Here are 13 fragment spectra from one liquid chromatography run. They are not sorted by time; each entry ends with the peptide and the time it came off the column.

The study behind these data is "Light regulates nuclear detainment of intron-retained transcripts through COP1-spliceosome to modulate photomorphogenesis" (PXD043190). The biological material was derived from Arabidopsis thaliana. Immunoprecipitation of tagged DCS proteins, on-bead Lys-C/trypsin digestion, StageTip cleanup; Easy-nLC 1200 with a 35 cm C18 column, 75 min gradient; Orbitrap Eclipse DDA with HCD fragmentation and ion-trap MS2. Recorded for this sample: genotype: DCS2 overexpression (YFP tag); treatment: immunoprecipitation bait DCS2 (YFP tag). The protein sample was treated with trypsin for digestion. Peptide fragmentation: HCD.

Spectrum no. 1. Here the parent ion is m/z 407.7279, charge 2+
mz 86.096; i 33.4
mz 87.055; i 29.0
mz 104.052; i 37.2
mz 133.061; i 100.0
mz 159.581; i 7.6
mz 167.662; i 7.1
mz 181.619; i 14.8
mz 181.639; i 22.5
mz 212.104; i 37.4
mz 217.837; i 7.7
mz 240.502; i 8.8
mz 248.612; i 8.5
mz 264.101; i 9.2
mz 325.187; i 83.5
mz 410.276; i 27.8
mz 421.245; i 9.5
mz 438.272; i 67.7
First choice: IPNLLMN
Reliability: 95%
Fragment annotation:
133.061  y1
264.101  y2
325.187  b3
438.272  b4
421.245  b4-NH3
410.276  a4
212.104  internal PN
86.096  immonium L/I
87.055  immonium N
104.052  immonium M
Retention time: 86.7 min

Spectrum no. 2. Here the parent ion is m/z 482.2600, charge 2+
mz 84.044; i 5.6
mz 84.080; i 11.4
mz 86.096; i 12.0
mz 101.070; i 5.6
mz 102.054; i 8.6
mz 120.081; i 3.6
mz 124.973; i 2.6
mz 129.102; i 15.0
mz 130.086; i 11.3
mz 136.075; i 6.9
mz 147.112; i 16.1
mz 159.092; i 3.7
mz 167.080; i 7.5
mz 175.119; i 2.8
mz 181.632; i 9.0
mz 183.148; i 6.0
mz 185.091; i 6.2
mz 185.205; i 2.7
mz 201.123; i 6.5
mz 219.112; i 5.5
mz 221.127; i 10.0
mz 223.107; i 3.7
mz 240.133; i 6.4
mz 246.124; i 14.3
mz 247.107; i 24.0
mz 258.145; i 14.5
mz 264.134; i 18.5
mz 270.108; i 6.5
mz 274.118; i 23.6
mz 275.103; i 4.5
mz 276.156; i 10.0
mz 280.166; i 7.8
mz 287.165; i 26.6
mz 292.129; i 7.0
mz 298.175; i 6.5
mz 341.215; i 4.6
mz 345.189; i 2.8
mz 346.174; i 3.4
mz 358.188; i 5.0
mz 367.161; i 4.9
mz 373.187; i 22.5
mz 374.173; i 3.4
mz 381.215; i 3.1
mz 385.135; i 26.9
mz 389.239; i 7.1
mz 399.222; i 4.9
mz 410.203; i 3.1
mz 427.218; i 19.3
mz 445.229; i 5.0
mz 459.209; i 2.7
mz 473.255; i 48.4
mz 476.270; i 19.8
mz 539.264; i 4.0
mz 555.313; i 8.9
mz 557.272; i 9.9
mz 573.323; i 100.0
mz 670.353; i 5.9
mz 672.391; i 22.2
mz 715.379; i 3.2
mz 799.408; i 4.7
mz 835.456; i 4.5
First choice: QYVPSLEK
Reliability: 99%
Fragment annotation:
147.112  y1
276.156  y2
389.239  y3
476.270  y4
573.323  y5
287.165  y5++
672.391  y6
835.456  y7
292.129  b2
129.102  y1-H2O
130.086  y1-NH3
258.145  y2-H2O
555.313  y5-H2O
274.118  b2-H2O
275.103  b2-NH3
373.187  b3-H2O
374.173  b3-NH3
557.272  b5-H2O
670.353  b6-H2O
101.070  a1
264.134  a2
473.255  p-H2O++
167.080  internal PS-H2O
185.091  internal PS
201.123  internal SL
280.166  internal PSL-H2O
298.175  internal PSL
427.218  internal PSLE
84.044  immonium E-H2O
84.080  immonium K-NH3
86.096  immonium L/I
102.054  immonium E
136.075  immonium Y
Retention time: 41.5 min

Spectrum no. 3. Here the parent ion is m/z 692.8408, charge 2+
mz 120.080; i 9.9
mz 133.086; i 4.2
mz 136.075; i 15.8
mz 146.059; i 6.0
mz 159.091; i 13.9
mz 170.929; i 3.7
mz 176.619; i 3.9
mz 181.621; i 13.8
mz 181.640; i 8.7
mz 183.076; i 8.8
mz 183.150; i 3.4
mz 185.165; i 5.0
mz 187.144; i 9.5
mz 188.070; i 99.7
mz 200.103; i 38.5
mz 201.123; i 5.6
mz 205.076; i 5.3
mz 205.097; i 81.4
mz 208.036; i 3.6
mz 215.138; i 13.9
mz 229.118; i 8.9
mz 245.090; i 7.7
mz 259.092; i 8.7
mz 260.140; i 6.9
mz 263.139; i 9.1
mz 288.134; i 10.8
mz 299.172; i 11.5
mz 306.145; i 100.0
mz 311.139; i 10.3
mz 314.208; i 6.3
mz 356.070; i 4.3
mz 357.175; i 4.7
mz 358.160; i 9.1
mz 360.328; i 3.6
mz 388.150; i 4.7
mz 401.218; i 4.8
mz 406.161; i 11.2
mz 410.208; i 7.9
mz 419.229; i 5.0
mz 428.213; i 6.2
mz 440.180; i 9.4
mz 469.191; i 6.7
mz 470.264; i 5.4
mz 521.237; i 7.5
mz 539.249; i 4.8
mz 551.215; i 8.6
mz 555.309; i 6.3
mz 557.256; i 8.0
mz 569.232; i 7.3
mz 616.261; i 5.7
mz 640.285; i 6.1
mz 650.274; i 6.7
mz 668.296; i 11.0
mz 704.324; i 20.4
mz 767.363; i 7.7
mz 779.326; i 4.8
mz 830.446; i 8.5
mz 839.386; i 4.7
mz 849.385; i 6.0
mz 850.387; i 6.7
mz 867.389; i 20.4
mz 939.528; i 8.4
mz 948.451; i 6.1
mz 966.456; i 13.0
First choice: AQVEEFYVITW
Reliability: 99%
Fragment annotation:
205.097  y1
306.145  y2
419.229  y3
200.103  b2
299.172  b3
428.213  b4
557.256  b5
704.324  b6
867.389  b7
966.456  b8
288.134  y2-H2O
401.218  y3-H2O
183.076  b2-NH3
410.208  b4-H2O
539.249  b5-H2O
849.385  b7-H2O
948.451  b8-H2O
187.144  internal IT-CO
201.123  internal VE-CO
215.138  internal IT
229.118  internal VE
259.092  internal EE
263.139  internal YV
311.139  internal FY
314.208  internal VIT
357.175  internal QVE
358.160  internal VEE
388.150  internal EEF-H2O
406.161  internal EEF
440.180  internal EFY
120.080  immonium F
136.075  immonium Y
159.091  immonium W
Retention time: 113.2 min

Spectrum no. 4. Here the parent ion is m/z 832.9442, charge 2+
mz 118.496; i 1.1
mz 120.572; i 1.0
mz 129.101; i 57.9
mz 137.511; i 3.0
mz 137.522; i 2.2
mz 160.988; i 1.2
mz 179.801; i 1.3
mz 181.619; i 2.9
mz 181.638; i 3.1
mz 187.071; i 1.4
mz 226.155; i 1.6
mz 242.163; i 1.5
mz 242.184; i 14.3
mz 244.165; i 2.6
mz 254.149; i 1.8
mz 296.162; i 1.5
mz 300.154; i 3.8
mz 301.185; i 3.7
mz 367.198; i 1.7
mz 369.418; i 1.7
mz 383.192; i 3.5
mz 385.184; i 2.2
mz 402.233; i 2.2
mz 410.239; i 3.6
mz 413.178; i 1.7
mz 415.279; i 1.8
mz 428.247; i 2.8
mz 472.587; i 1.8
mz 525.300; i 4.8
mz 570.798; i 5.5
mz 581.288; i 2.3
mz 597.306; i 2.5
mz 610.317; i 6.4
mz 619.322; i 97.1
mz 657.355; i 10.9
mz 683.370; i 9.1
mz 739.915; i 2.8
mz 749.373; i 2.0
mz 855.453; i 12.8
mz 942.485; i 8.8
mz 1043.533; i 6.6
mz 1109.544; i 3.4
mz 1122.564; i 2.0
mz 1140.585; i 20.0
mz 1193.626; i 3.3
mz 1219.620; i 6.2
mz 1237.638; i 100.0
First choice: ADLKPPTSPTPASTGPK
Reliability: 99%
Fragment annotation:
244.165  y2
301.185  y3
402.233  y4
657.355  y7
855.453  y9
942.485  y10
1043.533  y11
1140.585  y12
570.798  y12++
1237.638  y13
619.322  y13++
683.370  y14++
739.915  y15++
187.071  b2
300.154  b3
428.247  b4
525.300  b5
129.101  y1-H2O
226.155  y2-H2O
1122.564  y12-H2O
1219.620  y13-H2O
610.317  y13-H2O++
410.239  b4-H2O
242.184  internal LK
367.198  internal PTPA
383.192  internal PPTS
581.288  internal PPTSPT
Retention time: 38.3 min

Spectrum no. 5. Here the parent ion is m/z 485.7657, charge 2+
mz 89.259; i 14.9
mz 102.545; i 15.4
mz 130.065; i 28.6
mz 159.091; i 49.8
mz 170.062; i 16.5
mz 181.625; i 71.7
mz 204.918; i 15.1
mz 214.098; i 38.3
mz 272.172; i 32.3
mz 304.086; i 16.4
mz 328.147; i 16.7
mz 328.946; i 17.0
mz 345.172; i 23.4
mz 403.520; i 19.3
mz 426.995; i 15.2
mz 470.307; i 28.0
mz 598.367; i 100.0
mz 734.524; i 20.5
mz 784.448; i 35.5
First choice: WWQVVPR
Reliability: 99%
Fragment annotation:
272.172  y2
470.307  y4
598.367  y5
784.448  y6
345.172  a2
159.091  immonium W
Retention time: 74.4 min

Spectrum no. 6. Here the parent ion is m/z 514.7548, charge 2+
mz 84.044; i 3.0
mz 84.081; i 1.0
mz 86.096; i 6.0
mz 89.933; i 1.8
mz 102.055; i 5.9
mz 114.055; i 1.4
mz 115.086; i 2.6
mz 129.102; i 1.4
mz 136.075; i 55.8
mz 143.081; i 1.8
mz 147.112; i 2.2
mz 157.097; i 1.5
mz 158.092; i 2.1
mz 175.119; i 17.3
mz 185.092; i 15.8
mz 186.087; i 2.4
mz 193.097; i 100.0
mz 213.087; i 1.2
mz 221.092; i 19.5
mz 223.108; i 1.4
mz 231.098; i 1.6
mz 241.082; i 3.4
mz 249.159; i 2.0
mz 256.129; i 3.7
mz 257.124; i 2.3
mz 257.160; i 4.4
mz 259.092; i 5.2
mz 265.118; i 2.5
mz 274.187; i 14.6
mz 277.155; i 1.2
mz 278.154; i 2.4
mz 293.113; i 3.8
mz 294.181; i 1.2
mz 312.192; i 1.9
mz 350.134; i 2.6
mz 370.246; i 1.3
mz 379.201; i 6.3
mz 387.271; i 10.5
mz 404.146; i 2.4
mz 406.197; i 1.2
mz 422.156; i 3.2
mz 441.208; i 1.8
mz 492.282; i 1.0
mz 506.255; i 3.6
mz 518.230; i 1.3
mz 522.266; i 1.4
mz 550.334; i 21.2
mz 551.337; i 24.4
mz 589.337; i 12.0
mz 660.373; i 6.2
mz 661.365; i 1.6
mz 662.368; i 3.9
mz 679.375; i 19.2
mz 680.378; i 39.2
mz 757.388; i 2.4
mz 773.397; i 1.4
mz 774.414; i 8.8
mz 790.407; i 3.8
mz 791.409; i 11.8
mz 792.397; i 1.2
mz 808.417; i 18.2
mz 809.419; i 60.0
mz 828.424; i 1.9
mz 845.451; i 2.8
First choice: GYEEYIVR
Reliability: 99%
Fragment annotation:
175.119  y1
274.187  y2
387.271  y3
550.334  y4
679.375  y5
808.417  y6
221.092  b2
350.134  b3
158.092  y1-NH3
257.160  y2-NH3
370.246  y3-NH3
661.365  y5-H2O
790.407  y6-H2O
193.097  a2
231.098  internal EE-CO
241.082  internal EE-H2O
249.159  internal YI-CO
259.092  internal EE
265.118  internal YE-CO
277.155  internal YI
293.113  internal YE
404.146  internal YEE-H2O
406.197  internal EYI
422.156  internal YEE
84.044  immonium E-H2O
86.096  immonium L/I
102.055  immonium E
136.075  immonium Y
Retention time: 54.7 min

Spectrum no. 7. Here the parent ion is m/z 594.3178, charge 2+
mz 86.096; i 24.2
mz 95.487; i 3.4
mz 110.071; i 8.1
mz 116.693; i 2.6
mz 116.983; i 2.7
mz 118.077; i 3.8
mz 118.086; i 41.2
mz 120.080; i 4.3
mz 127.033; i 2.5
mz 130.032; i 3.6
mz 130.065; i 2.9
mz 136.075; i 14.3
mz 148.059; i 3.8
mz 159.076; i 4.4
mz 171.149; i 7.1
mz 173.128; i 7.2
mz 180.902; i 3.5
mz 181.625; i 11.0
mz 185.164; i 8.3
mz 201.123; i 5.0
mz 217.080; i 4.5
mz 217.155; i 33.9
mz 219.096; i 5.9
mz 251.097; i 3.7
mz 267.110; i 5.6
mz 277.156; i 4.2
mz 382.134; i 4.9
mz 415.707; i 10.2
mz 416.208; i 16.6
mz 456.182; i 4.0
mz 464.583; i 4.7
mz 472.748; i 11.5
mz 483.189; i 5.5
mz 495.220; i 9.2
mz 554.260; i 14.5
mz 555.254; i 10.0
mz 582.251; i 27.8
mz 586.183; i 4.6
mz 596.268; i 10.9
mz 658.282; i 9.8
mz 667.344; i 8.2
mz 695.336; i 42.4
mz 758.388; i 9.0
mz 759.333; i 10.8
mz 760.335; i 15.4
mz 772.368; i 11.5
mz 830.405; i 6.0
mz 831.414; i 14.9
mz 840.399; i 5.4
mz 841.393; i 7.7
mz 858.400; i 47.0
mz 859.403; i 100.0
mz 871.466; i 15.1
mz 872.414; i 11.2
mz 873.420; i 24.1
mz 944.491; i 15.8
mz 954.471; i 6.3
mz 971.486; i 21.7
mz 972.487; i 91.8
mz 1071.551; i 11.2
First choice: VTDEHIYLVV
Reliability: 99%
Fragment annotation:
118.086  y1
217.155  y2
201.123  b2
582.251  b5
695.336  b6
858.400  b7
971.486  b8
173.128  a2
554.260  a5
667.344  a6
830.405  a7
382.134  internal DEH
495.220  internal DEHI
86.096  immonium L/I
110.071  immonium H
136.075  immonium Y
Retention time: 81.3 min

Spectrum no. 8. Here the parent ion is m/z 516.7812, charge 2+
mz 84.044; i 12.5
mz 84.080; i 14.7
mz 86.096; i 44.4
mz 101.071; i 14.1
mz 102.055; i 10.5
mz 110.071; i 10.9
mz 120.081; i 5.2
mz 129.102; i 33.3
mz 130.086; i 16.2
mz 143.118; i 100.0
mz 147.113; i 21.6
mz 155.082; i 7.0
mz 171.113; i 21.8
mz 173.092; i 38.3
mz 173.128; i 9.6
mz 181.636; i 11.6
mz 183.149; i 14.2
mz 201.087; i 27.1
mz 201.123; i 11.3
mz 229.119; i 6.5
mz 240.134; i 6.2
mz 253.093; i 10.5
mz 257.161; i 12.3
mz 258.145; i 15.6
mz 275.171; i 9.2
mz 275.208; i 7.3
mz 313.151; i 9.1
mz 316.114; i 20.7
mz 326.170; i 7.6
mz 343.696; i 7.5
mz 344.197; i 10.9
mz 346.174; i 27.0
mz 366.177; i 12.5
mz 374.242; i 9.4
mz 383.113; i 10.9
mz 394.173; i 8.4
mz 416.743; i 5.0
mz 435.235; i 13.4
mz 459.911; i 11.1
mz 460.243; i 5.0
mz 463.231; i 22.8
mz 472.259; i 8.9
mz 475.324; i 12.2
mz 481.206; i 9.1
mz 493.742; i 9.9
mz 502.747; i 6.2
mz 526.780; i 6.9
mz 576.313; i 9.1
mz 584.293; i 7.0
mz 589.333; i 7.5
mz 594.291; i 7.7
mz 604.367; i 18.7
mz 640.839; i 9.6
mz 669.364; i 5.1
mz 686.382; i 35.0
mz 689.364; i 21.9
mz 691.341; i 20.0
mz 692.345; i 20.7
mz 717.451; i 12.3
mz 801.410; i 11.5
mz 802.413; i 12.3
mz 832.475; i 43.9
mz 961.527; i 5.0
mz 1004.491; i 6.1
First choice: AEDIESLKK
Reliability: 99%
Fragment annotation:
147.113  y1
275.208  y2
475.324  y4
604.367  y5
717.451  y6
832.475  y7
416.743  y7++
961.527  y8
201.087  b2
316.114  b3
129.102  y1-H2O
130.086  y1-NH3
472.259  y8-H2O++
173.092  a2
84.044  immonium E-H2O
84.080  immonium K-NH3
86.096  immonium L/I
102.055  immonium E
Retention time: 53.2 min

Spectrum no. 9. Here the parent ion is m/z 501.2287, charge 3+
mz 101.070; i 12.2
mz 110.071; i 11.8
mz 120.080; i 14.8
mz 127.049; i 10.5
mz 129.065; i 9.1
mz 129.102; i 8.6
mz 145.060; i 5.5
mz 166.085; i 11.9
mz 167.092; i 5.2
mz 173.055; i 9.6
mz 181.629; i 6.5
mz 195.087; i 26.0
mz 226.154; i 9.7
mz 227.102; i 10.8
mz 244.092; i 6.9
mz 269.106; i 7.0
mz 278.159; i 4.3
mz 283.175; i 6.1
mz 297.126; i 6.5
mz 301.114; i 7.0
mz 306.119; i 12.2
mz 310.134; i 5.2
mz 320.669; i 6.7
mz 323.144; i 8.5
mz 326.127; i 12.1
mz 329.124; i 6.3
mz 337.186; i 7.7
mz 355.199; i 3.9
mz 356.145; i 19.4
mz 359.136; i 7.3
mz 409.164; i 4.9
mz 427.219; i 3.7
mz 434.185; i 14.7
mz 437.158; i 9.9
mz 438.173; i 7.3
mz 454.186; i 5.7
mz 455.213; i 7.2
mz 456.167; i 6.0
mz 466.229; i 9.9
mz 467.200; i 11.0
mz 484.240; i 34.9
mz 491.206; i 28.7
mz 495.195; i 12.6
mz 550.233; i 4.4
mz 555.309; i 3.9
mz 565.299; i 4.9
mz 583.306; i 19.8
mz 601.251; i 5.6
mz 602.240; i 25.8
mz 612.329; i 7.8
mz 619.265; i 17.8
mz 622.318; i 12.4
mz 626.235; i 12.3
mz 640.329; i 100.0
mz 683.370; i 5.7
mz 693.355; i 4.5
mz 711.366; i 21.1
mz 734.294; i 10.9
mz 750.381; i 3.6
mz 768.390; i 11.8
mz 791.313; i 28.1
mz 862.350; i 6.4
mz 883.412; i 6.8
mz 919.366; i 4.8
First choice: KPEEVGAGDQGHMF
Reliability: 99%
Fragment annotation:
166.085  y1
297.126  y2
434.185  y3
491.206  y4
619.265  y5
310.134  y5++
734.294  y6
791.313  y7
862.350  y8
919.366  y9
226.154  b2
355.199  b3
484.240  b4
583.306  b5
640.329  b6
320.669  b6++
711.366  b7
768.390  b8
883.412  b9
602.240  y5-NH3
359.136  y6-NH3++
337.186  b3-H2O
466.229  b4-H2O
565.299  b5-H2O
622.318  b6-H2O
693.355  b7-H2O
750.381  b8-H2O
555.309  a5
683.370  a7
129.065  internal GA
145.060  internal GD-CO
167.092  internal GH-CO
173.055  internal GD
195.087  internal GH
227.102  internal PE
244.092  internal DQ
269.106  internal HM
301.114  internal GDQ
323.144  internal QGH
326.127  internal GHM
356.145  internal PEE
438.173  internal DQGH
454.186  internal QGHM
455.213  internal PEEV
101.070  immonium Q
110.071  immonium H
120.080  immonium F
Retention time: 38.6 min

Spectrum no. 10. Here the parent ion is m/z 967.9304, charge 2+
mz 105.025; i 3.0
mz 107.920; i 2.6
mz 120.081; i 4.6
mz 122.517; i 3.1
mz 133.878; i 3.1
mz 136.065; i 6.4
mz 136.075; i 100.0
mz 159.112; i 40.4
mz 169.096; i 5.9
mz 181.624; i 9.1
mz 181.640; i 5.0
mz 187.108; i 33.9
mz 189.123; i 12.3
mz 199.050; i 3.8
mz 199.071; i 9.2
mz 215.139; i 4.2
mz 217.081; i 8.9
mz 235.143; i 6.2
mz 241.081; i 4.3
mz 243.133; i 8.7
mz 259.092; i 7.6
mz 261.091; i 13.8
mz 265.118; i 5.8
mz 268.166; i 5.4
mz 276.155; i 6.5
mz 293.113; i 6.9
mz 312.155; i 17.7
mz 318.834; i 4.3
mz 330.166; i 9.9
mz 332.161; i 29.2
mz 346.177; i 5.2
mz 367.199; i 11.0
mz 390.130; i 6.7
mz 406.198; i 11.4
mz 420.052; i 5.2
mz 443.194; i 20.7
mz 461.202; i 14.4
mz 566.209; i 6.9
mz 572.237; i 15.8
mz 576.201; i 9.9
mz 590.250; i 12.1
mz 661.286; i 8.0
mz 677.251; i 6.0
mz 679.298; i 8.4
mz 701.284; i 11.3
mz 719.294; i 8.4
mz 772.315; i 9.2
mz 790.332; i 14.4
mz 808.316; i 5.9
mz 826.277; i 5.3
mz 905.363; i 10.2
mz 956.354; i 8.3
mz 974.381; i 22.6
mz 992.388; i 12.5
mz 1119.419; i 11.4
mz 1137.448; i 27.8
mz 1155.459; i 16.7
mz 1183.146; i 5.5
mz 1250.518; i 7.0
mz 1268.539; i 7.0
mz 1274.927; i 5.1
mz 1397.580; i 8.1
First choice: ESIMEEADSYIEYVSVA
Reliability: 99%
Fragment annotation:
189.123  y2
276.155  y3
217.081  b2
330.166  b3
461.202  b4
590.250  b5
719.294  b6
790.332  b7
905.363  b8
992.388  b9
1155.459  b10
1268.539  b11
1397.580  b12
199.071  b2-H2O
312.155  b3-H2O
443.194  b4-H2O
572.237  b5-H2O
701.284  b6-H2O
772.315  b7-H2O
974.381  b9-H2O
1137.448  b10-H2O
1250.518  b11-H2O
159.112  internal VS-CO
169.096  internal VS-H2O
187.108  internal VS
215.139  internal IE-CO
241.081  internal EE-H2O
243.133  internal IE
259.092  internal EE
261.091  internal ME
265.118  internal EY-CO
293.113  internal EY
406.198  internal YIE
136.075  immonium Y
Retention time: 116.4 min

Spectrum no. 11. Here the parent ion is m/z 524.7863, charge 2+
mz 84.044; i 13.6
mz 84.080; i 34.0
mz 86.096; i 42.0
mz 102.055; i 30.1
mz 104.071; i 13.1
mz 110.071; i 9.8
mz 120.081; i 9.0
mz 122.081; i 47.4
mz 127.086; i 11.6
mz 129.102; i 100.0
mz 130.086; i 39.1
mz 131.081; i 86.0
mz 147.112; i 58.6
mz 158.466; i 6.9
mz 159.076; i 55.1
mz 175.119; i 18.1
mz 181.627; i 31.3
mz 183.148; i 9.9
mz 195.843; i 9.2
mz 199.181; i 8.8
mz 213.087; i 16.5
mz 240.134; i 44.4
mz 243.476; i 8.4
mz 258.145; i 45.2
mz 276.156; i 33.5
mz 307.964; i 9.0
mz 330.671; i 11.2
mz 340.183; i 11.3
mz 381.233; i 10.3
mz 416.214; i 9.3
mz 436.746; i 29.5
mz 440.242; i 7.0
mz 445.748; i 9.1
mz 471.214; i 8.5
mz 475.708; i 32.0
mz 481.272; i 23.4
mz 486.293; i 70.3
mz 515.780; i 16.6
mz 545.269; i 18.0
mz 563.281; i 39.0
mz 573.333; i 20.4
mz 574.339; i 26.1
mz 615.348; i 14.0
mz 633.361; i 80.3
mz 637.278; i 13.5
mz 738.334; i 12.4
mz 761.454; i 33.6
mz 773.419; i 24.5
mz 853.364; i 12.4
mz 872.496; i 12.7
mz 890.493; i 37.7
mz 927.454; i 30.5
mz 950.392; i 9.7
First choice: SAEKFPIEK
Reliability: 99%
Fragment annotation:
147.112  y1
276.156  y2
486.293  y4
633.361  y5
761.454  y6
381.233  y6++
890.493  y7
445.748  y7++
481.272  y8++
159.076  b2
416.214  b4
563.281  b5
330.671  b6++
773.419  b7
129.102  y1-H2O
130.086  y1-NH3
258.145  y2-H2O
615.348  y5-H2O
872.496  y7-H2O
436.746  y7-H2O++
545.269  b5-H2O
131.081  a2
515.780  p-H2O++
84.044  immonium E-H2O
84.080  immonium K-NH3
86.096  immonium L/I
102.055  immonium E
120.081  immonium F
Retention time: 28.2 min

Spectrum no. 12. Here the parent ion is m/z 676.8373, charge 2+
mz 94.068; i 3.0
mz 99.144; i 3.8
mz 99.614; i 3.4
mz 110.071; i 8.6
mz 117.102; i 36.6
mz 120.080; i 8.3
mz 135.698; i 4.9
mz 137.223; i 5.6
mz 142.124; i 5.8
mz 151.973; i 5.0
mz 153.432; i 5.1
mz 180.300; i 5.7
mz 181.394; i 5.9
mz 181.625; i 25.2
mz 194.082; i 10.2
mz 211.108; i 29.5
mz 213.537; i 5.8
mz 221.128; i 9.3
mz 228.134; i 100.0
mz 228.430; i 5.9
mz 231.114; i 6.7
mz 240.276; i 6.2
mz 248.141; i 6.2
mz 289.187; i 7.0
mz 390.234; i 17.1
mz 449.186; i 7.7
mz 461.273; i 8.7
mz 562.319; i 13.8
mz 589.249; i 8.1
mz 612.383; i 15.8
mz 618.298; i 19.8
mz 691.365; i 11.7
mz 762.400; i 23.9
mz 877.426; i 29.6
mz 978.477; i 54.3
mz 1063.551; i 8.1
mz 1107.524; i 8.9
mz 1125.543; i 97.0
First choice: VQFTDAETATAAK
Reliability: 99%
Fragment annotation:
289.187  y3
390.234  y4
461.273  y5
562.319  y6
691.365  y7
762.400  y8
877.426  y9
978.477  y10
1125.543  y11
228.134  b2
1107.524  y11-H2O
618.298  y12-H2O++
211.108  b2-NH3
120.080  immonium F
Retention time: 42.2 min

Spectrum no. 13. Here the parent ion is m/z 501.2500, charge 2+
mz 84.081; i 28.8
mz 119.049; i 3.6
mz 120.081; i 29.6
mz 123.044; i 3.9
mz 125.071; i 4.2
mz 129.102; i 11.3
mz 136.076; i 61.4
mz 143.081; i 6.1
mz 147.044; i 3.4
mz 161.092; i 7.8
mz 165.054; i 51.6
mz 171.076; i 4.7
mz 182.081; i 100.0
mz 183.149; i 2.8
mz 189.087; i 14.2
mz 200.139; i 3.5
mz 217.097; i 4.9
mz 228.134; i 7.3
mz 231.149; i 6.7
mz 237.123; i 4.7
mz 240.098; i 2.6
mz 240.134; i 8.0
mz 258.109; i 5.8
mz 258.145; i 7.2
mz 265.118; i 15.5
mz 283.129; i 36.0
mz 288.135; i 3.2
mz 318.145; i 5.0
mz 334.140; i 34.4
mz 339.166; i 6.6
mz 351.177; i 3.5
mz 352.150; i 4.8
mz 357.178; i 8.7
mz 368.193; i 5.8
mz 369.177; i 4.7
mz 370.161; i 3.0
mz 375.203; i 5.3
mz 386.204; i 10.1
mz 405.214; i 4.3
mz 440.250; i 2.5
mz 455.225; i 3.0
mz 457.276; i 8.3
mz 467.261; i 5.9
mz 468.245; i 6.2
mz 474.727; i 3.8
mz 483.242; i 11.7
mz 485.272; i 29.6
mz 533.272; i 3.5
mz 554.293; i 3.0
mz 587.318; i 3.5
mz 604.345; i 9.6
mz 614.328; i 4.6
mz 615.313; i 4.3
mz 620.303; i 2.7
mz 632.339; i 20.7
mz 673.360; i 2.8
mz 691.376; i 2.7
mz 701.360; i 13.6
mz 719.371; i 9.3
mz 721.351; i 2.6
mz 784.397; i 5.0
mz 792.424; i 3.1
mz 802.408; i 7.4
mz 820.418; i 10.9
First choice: KEQVFSTY
Reliability: 99%
Fragment annotation:
182.081  y1
283.129  y2
370.161  y3
258.145  b2
386.204  b3
485.272  b4
632.339  b5
719.371  b6
820.418  b7
265.118  y2-H2O
352.150  y3-H2O
240.134  b2-H2O
368.193  b3-H2O
369.177  b3-NH3
467.261  b4-H2O
468.245  b4-NH3
614.328  b5-H2O
615.313  b5-NH3
701.360  b6-H2O
802.408  b7-H2O
457.276  a4
604.345  a5
691.376  a6
792.424  a7
161.092  internal ST-CO
171.076  internal ST-H2O
189.087  internal ST
200.139  internal QV-CO
228.134  internal QV
240.098  internal EQ-H2O
258.109  internal EQ
339.166  internal EQV-H2O
357.178  internal EQV
375.203  internal QVF
84.081  immonium K-NH3
120.081  immonium F
136.076  immonium Y
Retention time: 39.1 min